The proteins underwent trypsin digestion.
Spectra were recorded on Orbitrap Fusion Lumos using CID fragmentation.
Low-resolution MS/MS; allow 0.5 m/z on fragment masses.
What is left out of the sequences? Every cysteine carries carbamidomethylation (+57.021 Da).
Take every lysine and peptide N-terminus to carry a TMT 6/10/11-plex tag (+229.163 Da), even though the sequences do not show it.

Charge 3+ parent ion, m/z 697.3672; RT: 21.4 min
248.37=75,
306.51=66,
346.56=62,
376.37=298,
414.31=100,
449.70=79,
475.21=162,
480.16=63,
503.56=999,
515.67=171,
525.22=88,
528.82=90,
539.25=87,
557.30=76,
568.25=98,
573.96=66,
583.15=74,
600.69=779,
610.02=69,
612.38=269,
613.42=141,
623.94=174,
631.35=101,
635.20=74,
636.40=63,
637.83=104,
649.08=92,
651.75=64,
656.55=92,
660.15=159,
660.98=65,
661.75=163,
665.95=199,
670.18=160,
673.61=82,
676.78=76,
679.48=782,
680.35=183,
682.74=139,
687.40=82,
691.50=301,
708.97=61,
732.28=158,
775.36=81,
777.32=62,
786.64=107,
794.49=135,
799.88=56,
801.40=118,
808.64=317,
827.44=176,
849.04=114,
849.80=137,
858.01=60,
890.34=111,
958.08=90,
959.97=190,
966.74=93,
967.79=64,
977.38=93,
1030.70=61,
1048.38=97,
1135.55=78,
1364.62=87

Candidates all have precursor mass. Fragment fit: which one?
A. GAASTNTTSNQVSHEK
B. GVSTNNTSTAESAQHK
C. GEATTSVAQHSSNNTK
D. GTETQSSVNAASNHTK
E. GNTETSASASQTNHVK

Final answer: E, GNTETSASASQTNHVK. How many b and y ions match? 4 for A, 4 for B, 2 for C, 2 for D and 20 for E.

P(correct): 99%
Peak identities: 475.21 [y2], 612.38 [y3], 827.44 [y5], 414.31 [y5++], 557.30 [y8++], 600.69 [y9++], 679.48 [y11++], 631.35 [b4], 732.28 [b5], 890.34 [b7], 977.38 [b8], 1048.38 [b9], 525.22 [b9++], 1135.55 [b10], 568.25 [b10++], 1364.62 [b12], 682.74 [b12++], 808.64 [b14++], 858.01 [b15++], 801.40 [b6-H2O], 480.16 [b8-H2O++], 515.67 [b9-H2O++], 849.04 [b15-H2O++], 691.50 [prec-H2O+++], 613.42 [y3 iso1]